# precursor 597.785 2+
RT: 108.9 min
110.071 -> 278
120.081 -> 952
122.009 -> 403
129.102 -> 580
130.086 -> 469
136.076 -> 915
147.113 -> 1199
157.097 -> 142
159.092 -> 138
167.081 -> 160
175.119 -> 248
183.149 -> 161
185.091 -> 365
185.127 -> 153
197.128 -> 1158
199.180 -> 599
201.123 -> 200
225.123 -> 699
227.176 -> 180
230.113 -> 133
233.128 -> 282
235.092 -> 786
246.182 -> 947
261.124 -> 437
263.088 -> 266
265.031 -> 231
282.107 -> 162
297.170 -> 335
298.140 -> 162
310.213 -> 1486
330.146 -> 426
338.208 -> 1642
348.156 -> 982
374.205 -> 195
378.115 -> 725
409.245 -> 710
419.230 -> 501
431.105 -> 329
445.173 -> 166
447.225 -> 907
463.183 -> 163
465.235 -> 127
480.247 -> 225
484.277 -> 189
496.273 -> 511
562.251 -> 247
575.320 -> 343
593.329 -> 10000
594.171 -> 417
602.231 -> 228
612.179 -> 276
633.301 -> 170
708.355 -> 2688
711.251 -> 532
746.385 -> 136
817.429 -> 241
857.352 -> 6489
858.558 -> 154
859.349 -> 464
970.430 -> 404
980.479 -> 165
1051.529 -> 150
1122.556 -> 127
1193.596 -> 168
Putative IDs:
#1 (pyro)-QLIC(mmts)DPSYVK | confident, 99%
PTMs: cyclisation to pyroglutamate on the N-terminus and methylthio (MMTS) blocking on C4; Calculated monoisotopic mass: 1193.5461 Da; Intensity explained: 81%; Cleavages seen: 8 of 9; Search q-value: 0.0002; From protein: Rab GDP dissociation inhibitor beta (Gdi2, P50399); Location: 279-288; Protein's organism: Rattus norvegicus; Neutral mass: 1193.555 Da; Order taken from the database: Q1-L2
Annotated peaks: 147.11 [y1] | 246.18 [y2] | 409.25 [y3] | 496.27 [y4] | 593.33 [y5] | 297.17 [y5++] | 708.36 [y6] | 857.35 [y7] | 970.43 [y8] | 225.12 [b2] | 338.21 [b3] | 602.23 [b5] | 129.10 [y1-H2O] | 130.09 [y1-NH3] | 575.32 [y5-H2O] | 197.13 [a2] | 310.21 [a3] | 157.10 [int(PS-CO)] | 167.08 [int(PS-H2O)] | 185.09 [int(PS)] | 199.18 [int(LI-CO)] | 227.18 [int(LI)] | 235.09 [int(IC(mmts)-CO)] | 263.09 [int(IC(mmts))] | 265.03 [int(C(mmts)D)] | 330.15 [int(PSY-H2O)] | 348.16 [int(PSY)] | 378.12 [int(IC(mmts)D)] | 447.23 [int(PSYV)] | 463.18 [int(DPSY)] | 136.08 [immonium Y]

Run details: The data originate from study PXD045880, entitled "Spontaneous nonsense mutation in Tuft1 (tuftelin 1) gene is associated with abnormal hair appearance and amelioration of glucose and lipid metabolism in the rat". Organism(s): Rattus norvegicus. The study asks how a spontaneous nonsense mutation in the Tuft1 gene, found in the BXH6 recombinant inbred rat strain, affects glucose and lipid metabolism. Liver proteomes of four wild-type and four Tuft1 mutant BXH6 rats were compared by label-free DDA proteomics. The sample: strain: BXH6 recombinant inbred; material: liver; genotype: wild type. The proteins had been digested by trypsin. Acquired on Orbitrap Exploris 480 with HCD.